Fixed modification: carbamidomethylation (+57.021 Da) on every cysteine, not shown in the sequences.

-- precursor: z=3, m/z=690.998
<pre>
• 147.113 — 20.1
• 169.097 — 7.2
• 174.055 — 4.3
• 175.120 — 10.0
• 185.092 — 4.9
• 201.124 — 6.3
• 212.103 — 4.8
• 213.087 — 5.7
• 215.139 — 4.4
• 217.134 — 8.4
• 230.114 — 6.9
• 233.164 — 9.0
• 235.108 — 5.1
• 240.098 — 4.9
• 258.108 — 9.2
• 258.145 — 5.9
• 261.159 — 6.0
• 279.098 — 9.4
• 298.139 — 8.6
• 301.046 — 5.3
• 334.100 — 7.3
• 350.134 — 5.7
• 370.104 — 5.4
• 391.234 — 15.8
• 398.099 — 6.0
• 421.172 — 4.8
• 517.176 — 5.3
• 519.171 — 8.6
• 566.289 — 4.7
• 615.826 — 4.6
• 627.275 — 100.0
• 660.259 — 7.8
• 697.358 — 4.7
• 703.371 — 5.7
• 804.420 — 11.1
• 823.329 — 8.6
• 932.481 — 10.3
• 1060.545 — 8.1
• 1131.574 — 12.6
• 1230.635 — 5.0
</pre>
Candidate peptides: {"QEYDAAYVAQQTAAREEK": "firm"}
Elemental formula: C88H135N25O33
Monoisotopic mass: 2069.9654 Da
Cleavages seen: 10 of 17
Source protein: Structural maintenance of chromosomes protein 3 (smc-3, B2FDA8)
Species: Caenorhabditis elegans
Order not shown by the fragments: Q1-E2, D4-A6, A13-E17
Peak labels: y(1) = 147.113; a(2) = 230.114; b(2)-H2O = 240.098; b(2) = 258.108; y(2)-H2O = 258.145; internal-YDA = 350.134; b(3) = 421.172; b(4)-NH3 = 519.171; y(10) 2+ = 566.289; y(11) 2+ = 615.826; b(6)-H2O = 660.259; y(12) 2+ = 697.358; y(6) = 703.371; y(7) = 804.420; b(7)-H2O = 823.329; y(8) = 932.481; y(9) = 1060.545; y(10) = 1131.574; y(11) = 1230.635

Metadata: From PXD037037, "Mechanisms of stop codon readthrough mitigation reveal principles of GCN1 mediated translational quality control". Species in the dataset: Caenorhabditis elegans and Homo sapiens. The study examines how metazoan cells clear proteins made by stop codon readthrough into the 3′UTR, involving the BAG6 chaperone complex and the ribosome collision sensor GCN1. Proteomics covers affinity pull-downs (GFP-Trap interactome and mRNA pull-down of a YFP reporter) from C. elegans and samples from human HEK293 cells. The peptides come from proteins digested with trypsin. Instrument and fragmentation method: Q Exactive HF, HCD.